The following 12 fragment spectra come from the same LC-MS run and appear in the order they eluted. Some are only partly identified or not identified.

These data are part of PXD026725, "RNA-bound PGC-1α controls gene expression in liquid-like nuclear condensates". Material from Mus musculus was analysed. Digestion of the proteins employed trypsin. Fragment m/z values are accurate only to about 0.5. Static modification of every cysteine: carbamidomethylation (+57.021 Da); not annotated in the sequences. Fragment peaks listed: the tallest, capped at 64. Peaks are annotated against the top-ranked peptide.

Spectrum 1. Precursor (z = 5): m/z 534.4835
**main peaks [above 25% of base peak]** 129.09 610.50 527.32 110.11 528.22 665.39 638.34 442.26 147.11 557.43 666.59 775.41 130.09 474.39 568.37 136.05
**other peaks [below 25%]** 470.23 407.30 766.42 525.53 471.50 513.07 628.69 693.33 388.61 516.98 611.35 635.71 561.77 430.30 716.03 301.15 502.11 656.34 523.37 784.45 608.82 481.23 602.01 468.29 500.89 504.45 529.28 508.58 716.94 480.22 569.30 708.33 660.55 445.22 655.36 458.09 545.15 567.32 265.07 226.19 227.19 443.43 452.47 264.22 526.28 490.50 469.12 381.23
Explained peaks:
y1 +K	147.11
y4 +GPE	430.30
y5 +P	527.32
y11++	610.50
b5	557.43
b6 +V	656.34
b7 +K	784.45
y1-H2O	129.09
y7-NH3	775.41
b4-H2O	442.26
b6-H2O	638.34
imm. H	110.11
ID: ESSRPVKPPKKDVPDSQQHPGPEK with an M+1 precursor
Estimated probability: 0.90
Modified residues: none | Molecular formula: C115H187N35O38 | Cleavages seen: 7 of 23

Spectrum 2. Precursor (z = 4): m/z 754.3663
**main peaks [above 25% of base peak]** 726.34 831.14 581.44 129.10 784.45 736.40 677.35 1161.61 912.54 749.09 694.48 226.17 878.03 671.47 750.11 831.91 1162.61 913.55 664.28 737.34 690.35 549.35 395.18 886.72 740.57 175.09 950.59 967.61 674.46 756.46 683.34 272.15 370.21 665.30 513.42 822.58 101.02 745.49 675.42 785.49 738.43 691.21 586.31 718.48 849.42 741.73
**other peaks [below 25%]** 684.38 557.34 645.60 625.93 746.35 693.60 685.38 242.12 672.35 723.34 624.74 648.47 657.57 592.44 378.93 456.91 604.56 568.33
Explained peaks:
y1 +R	175.09
y4 +CVD	549.35
y5 +D	664.28
y7 +GK	849.42
y8 +T	950.59
y10 +PN	1161.61
y10++	581.44
y11++ +K	645.60
y14++ +EQP	822.58
y15++ +Q	886.72
b6	671.47
b7 +L	784.45
b8 +Q	912.54
b8++	456.91
b10++ +NS	557.34
a2	129.10
b6 M+1	672.35
b7 M+1	785.49
b8 M+1	913.55
y10 M+1	1162.61
ID: VGQRETLQNSEQEQPKPNTGKDCVDR with an M+1 precursor
Estimated probability: 0.98
Modified residues: only the fixed ones | Molecular formula: C121H201N41O47S | Cleavages seen: 13 of 25

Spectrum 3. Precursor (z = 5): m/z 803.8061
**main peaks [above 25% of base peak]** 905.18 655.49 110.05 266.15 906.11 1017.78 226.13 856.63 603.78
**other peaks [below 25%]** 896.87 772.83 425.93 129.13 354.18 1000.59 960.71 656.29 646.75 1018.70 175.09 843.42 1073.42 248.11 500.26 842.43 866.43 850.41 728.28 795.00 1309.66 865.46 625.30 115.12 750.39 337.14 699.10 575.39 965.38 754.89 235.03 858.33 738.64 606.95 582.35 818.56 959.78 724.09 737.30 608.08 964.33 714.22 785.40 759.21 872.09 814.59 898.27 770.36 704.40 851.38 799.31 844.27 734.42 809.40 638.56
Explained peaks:
y1 +R	175.09
y5	625.30
y7 +PQ	850.41
y7++	425.93
y10++ +PQH	606.95
y11 +P	1309.66
y11++	655.49
y12++ +H	724.09
y15++ +PAP	856.63
y16++ +P	905.18
b2 +GA	129.13
b3 +H	266.15
b9	750.39
b10 +D	865.46
b11 +V	964.33
b13++ +AK	582.35
b18++	814.59
b3-H2O	248.11
y28+++ or y18++	1017.78
imm. H	110.05
ID: GAHPSGGADDVAKKPPAAPQQPQPPAPHPPQHPQNQAHR with an M+1 precursor
Estimated probability: 0.98
Modified residues: none | Molecular formula: C174H265N59O52 | Cleavages seen: 15 of 38

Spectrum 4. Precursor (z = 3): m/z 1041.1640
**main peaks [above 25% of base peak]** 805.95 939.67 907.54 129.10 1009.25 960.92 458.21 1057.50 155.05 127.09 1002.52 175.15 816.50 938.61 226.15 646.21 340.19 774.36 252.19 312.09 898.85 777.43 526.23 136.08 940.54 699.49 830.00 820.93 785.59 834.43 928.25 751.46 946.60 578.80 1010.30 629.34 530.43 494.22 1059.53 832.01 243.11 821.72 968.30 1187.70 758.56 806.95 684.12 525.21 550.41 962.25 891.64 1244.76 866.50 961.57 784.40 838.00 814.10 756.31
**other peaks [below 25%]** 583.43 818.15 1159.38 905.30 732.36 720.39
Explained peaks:
y1 +R	175.15
y4 +PGE	458.21
y6 +GM	646.21
y7 +Q	774.36
y10 +P(+15.99)GL	1057.50
y17++	805.95
y20++ +PP(+15.99)G	939.67
y21++ +G	968.30
y31+++	928.25
b4	243.11
b5 +P	340.19
b7 +PG	494.22
b9 +PE	720.39
b10 +G	777.43
b15	1187.70
b24++	960.92
y7-H2O or b19++	756.31
y18++ or b11	834.43
ID: GGAGPPGPEGGKGPAGPP(+15.99)GPPGASGSP(+15.99)GLQGMPGER
Estimated probability: 0.30
Lower-ranked matches: GGAGPPGPEGGKGPAGPPGPP(+15.99)GASGSP(+15.99)GLQGMPGER 0.10; anything else 0.60
The site of the modification is ambiguous.

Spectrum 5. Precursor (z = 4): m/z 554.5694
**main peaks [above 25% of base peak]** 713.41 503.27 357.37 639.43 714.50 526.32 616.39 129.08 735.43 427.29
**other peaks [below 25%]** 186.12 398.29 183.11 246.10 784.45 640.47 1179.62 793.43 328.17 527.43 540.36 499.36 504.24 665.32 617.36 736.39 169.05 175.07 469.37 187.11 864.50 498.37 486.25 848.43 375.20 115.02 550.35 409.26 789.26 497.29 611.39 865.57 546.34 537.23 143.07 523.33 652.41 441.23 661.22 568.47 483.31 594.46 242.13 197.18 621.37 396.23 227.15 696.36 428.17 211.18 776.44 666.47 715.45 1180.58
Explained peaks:
y1 +R	175.07
y2 +A	246.10
y3 +E	375.20
y4 +Q	503.27
y5 +L	616.39
y6 +P	713.41
y6++	357.37
y7 +A	784.45
y11	1179.62
y15++	789.26
b2 +AA	143.07
b4 +GK	328.17
b5 +V	427.29
b6 +V	526.32
b7 +L	639.43
b14++	652.41
y4-NH3	486.25
y6-NH3	696.36
b5-H2O	409.26
a2	115.02
a6	498.37
a7	611.39
precursor-H2O++++	550.35
b5 M+1	428.17
y4 M+1	504.24
b6 M+1	527.43
y5 M+1	617.36
b7 M+1	640.47
y6 M+1	714.50
y11 M+1	1180.58
ID: AAGKVVLPN(+0.98)GKPVAQAPLQEAR
Estimated probability: 0.98
Modified residues: deamidation on N9 | Molecular formula: C98H167N29O29 | Mass error: +0.0 ppm | Cleavages seen: 14 of 21

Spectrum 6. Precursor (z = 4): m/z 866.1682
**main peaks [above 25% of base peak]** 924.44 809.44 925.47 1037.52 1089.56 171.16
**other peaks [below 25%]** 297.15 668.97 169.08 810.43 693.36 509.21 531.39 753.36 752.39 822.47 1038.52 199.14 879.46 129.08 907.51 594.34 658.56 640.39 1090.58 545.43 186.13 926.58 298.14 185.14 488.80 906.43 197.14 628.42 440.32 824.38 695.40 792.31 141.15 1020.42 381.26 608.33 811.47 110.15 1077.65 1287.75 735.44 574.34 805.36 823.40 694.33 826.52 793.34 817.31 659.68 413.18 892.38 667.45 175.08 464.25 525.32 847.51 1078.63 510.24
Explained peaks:
y4	509.21
y5 +V	608.33
y6 +S	695.40
y7 +G	752.39
y8 +G	809.44
y9 +N(+0.98)	924.44
y10 +L	1037.52
y13++ +PAQ	667.45
b2 +VV	199.14
b10	1077.65
b12 +PL	1287.75
y7-NH3	735.44
y9-H2O	906.43
a2	171.16
b7 or y8-NH3	792.31
b9 or y10-NH3	1020.42
imm. H	110.15
y4 M+1	510.24
y8 M+1	810.43
y9 M+1	925.47
y10 M+1	1038.52
ID: VVPTEEHVEGPLPSPVTNGTSPAQLN(+0.98)GGSVCSSR with an M+1 precursor
Estimated probability: 0.90
Modified residues: deamidation on N26 | Molecular formula: C145H234N42O54S | Cleavages seen: 11 of 33

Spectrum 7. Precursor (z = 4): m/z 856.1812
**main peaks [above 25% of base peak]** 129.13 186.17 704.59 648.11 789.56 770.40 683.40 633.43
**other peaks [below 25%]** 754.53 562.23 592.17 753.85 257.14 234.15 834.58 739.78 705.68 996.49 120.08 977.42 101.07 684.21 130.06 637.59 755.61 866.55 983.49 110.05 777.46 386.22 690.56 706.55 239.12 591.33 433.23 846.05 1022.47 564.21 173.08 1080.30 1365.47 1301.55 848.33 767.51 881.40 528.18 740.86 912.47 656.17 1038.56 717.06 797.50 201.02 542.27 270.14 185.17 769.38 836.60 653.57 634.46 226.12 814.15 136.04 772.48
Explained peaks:
y2 +SK	234.15
y4 +AQ	433.23
y5 +E	562.23
y6 +A	633.43
y7 +H	770.40
y16++	866.55
b2 +GK	186.17
b3 +A	257.14
b4 +E	386.22
b6 +AA	528.18
b9 +DLR	912.47
b12++ +PGD	591.33
b13++ +I	648.11
b14++ +I	704.59
b15++ +V	753.85
b16++ +A	789.56
b17++ +I	846.05
b20++ +N(+0.98)GQ	996.49
b3-H2O	239.12
a11	1038.56
y1-H2O or b3++	129.13
imm. H	110.05
y6 M+1	634.46
ID: GKAEAADLRPGDIIVAIN(+0.98)GQSAENM(+15.99)LHAEAQSK
Estimated probability: 0.50
Lower-ranked matches: GKAEAADLRPGDIIVAINGQSAEN(+0.98)M(+15.99)LHAEAQSK 0.30; anything else 0.20
The site of the modification is ambiguous.

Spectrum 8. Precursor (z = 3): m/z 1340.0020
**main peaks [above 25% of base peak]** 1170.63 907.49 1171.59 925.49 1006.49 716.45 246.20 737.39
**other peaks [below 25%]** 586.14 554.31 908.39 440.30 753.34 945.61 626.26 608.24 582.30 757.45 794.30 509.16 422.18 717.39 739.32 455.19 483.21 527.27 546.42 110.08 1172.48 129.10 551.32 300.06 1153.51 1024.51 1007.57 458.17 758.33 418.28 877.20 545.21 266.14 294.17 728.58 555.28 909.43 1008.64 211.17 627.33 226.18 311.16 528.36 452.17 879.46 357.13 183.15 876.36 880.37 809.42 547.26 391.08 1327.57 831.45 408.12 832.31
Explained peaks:
y2 +VK	246.20
y4 +GD	418.28
y5 +K	546.42
y7 +GL	716.45
y8 +D	831.45
y9 +N	945.61
y11 +PQ	1170.63
b3 +VGH	294.17
b4 +Q	422.18
b5 +E	551.32
b6 +G	608.24
b8 +EG	794.30
b9 +L	907.49
b10 +V	1006.49
b11++ +T	554.31
a3	266.14
a9	879.46
a2 or y1-H2O	129.10
b7 or y22+++	737.39
imm. H	110.08
y7 M+1	717.39
b9 M+1	908.39
b10 M+1	1007.57
y11 M+1	1171.59
ID: VGHQEGEGLVTECLPSN(+0.98)GTSVLPLSQGVPQNDGLKGDVK with an M+1 precursor
Estimated probability: 0.55
Lower-ranked matches: VGHQEGEGLVTECLPSNGTSVLPLSQGVPQ(+0.98)NDGLKGDVK with an M+1 precursor 0.20; VGHQEGEGLVTECLPSNGTSVLPLSQGVPQN(+0.98)DGLKGDVK with an M+1 precursor 0.15; anything else 0.10

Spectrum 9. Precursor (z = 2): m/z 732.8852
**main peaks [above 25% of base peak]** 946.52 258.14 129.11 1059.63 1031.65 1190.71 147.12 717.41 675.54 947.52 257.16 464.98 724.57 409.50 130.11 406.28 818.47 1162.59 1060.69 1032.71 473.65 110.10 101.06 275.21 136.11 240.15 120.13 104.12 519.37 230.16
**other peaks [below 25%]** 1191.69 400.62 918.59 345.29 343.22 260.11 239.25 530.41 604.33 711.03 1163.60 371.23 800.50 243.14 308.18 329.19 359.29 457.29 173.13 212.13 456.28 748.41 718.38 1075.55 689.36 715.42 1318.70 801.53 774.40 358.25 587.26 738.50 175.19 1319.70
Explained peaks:
y1 +K	147.12
y2 +Q	275.21
y3 +M	406.28
y4 +L	519.37
y6 +TQ	748.41
y11++	675.54
b2 +N(+0.98)G	173.13
b3 +R	329.19
b4 +Q	457.29
b5 +F	604.33
b6 +L	717.41
b6++	359.29
b7 +T	818.47
b8 +Q	946.52
b9 +L	1059.63
b9++	530.41
b10 +M	1190.71
b11 +Q	1318.70
y1-H2O	129.11
y2-H2O	257.16
y2-NH3	258.14
b5-NH3	587.26
b7-H2O	800.50
imm. M	104.12
imm. F	120.13
b6 M+1	718.38
b8 M+1	947.52
b9 M+1	1060.69
b10 M+1	1191.69
b11 M+1	1319.70
ID: N(+0.98)GRQFLTQLMQK
Estimated probability: 0.99
Modified residues: deamidation on N1 | Molecular formula: C63H105N19O19S | Mass error: +0.2 ppm | Cleavages seen: 11 of 11

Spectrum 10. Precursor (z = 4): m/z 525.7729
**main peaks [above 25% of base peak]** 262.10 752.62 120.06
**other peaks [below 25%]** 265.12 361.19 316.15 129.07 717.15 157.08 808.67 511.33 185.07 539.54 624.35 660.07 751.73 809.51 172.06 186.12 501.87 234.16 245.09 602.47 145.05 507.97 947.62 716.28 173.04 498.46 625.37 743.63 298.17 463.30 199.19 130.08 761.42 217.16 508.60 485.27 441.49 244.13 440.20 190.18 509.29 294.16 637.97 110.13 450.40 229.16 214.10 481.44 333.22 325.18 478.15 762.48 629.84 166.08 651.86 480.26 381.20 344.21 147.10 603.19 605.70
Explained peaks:
y1 +K	147.10
y2 +F	294.16
y4 +GC	511.33
y5 +L	624.35
y6 +H	761.42
y7 +W	947.62
y9++ +KQ	602.47
y10++ +D	660.07
y12++ +AL	751.73
y12+++	501.87
y13++ +L	808.67
y13+++	539.54
b5	485.27
y1-H2O	129.07
a2	145.05
imm. H	110.13
imm. F	120.06
ID: N(+0.98)GQALLALDKQWHLGCFK
Estimated probability: 0.95
Modified residues: deamidation on N1 | Molecular formula: C95H146N26O26S | Mass error: +0.1 ppm | Cleavages seen: 10 of 17

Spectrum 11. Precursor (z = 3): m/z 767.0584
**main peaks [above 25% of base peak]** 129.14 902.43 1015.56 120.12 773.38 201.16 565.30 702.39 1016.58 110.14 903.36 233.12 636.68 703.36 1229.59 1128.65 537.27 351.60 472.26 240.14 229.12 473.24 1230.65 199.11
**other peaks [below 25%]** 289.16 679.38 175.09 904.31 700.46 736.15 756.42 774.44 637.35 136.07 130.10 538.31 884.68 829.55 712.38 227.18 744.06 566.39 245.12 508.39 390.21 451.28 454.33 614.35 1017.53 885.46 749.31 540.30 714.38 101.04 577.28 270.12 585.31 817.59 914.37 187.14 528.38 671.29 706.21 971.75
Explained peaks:
y1 +R	175.09
y2 +N	289.16
y4 +FE	565.30
y5 +H	702.39
y6 +A	773.38
y7 +E	902.43
y8 +I	1015.56
y8++	508.39
y9 +L	1128.65
y10 +T	1229.59
y11++ +Q	679.38
y12++ +L	736.15
b2 +VE	229.12
b4 +KD	472.26
b5 +L	585.31
b6 +N(+0.98)	700.46
b7 +E	829.55
b4-H2O	454.33
b10-H2O++	577.28
a2	201.16
imm. H	110.14
imm. F	120.12
y4 M+1	566.39
y6 M+1	774.44
y7 M+1	903.36
y8 M+1	1016.58
y10 M+1	1230.65
ID: VEKDLN(+0.98)ELQTLIEAHFENR
Estimated probability: 0.98
Modified residues: deamidation on N6 | Molecular formula: C100H159N27O35 | Mass error: +1.8 ppm | Cleavages seen: 15 of 18

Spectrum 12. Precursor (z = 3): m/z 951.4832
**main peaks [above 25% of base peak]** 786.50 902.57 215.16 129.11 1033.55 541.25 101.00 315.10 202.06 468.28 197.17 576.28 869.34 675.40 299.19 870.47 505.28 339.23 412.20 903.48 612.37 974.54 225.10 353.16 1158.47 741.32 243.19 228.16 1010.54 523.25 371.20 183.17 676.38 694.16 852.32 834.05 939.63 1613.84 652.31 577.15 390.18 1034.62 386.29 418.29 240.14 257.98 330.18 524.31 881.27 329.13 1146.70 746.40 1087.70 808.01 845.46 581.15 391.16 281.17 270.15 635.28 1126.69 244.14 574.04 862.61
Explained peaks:
y3 +KDK	390.18
y4 +D	505.28
y5 +A	576.28
y6 +V	675.40
y8 +AV	845.46
y9 +G	902.57
y10 +M	1033.55
y11 +I	1146.70
y11++	574.04
y15	1613.84
b2 +EL	243.19
b3 +Q	371.20
b4 +P	468.28
y1-H2O	129.11
y16-H2O++	862.61
b2-H2O	225.10
b3-H2O	353.16
b6-NH3	652.31
a2	215.16
y9 M+1	903.48
y10 M+1	1034.62
ID: ELQPSNLEAEQPLQEIMGAVVADKDK
Estimated probability: 0.90
Modified residues: none | Molecular formula: C122H202N32O44S | Mass error: +0.2 ppm | Cleavages seen: 12 of 25